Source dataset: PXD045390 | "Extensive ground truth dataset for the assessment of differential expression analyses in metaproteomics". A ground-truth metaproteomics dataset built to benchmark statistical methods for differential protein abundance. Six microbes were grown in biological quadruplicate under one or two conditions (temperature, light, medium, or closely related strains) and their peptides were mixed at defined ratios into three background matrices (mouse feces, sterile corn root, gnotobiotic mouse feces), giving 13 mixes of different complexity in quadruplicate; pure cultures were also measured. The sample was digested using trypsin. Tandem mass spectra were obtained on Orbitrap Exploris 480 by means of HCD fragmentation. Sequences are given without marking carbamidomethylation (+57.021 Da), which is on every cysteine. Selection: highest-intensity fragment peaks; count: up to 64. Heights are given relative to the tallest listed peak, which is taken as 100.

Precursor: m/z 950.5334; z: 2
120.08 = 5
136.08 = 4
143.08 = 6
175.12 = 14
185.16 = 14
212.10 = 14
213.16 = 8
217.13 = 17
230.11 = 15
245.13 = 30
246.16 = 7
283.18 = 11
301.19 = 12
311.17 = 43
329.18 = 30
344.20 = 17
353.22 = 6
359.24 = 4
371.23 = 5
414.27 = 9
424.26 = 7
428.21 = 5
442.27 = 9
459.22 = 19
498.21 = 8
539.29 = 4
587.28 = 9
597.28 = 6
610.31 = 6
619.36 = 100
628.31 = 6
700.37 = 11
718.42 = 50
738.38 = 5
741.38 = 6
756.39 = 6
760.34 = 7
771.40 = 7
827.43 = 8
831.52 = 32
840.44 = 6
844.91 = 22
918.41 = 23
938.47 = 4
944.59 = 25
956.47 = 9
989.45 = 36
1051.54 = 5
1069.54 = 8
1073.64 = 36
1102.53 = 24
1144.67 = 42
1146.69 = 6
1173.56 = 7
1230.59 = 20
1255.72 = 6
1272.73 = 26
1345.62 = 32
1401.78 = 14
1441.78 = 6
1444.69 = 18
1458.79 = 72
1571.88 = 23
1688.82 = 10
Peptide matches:
- AASVIGEQAELIVPYLAR (80%)
- AASVLGEQAELIVPYLAR (20%)
Fragment assignments (first sequence):
136.08,imm Y
143.08,b2
175.12,y1
212.10,b3-H2O
230.11,b3
246.16,y2
301.19,a4
311.17,b4-H2O
329.18,b4
359.24,y3
414.27,a5
424.26,b5-H2O
442.27,b5
610.31,b7-H2O
619.36,y5
718.42,y6
738.38,b8-H2O
756.39,b8
827.43,b9
944.59,y8
956.47,b10
1051.54,b11-H2O
1069.54,b11
1073.64,y9
1144.67,y10
1255.72,y11-NH3
1272.73,y11
1401.78,y12
1441.78,y13-NH3
1458.79,y13
1571.88,y14
Probable co-eluting peptide: IVPFVDGALASAYVYCR [z=2] - b2 213.16, y3 498.21, y4 597.28, y5 760.34, y7 918.41, y8 989.45, y9 1102.53, y11 1230.59, y12 1345.62, y13 1444.69, y15 1688.82